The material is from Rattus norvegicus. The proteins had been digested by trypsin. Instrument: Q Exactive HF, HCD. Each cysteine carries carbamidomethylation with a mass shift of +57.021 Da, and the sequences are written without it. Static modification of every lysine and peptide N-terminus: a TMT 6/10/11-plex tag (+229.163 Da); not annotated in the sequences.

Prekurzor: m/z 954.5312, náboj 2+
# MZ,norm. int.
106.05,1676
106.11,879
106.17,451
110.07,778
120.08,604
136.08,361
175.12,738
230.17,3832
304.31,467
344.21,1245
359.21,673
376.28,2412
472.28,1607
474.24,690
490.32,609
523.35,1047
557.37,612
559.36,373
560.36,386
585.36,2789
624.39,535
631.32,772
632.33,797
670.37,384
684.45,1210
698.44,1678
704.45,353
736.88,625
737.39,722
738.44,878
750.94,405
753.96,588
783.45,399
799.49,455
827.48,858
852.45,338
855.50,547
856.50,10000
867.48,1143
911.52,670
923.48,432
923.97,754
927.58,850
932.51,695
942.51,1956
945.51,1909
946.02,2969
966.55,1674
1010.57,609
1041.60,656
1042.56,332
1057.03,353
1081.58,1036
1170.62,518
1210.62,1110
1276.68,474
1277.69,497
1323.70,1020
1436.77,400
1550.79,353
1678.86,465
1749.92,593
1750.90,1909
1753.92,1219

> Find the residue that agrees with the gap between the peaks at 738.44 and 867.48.
The spacing of 129.04 matches glutamate (E), whose residue mass is 129.04.

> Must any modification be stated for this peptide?
No modification to report.

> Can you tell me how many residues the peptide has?
It has 12 residues.

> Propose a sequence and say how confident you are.
NQLIEDVENTFK
Chance of being right: 99%
Could also be: none close

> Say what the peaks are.
- Imm-F, 120.08
- tag ion, 230.17
- b1, 344.21
- y1, 376.28
- b2, 472.28
- y2, 523.35
- a3, 557.37
- b3, 585.36
- y3, 624.39
- b4, 698.44
- y4, 738.44
- a5, 799.49
- b5, 827.48
- y5, 867.48
- b6, 942.51
- prec-H2O++, 945.51
- prec-NH3++, 946.02
- y6, 966.55
- y7, 1081.58
- b8, 1170.62
- y8, 1210.62
- y9, 1323.70

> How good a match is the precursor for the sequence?
The calculated m/z is 954.5276, so the error is +3.8 ppm.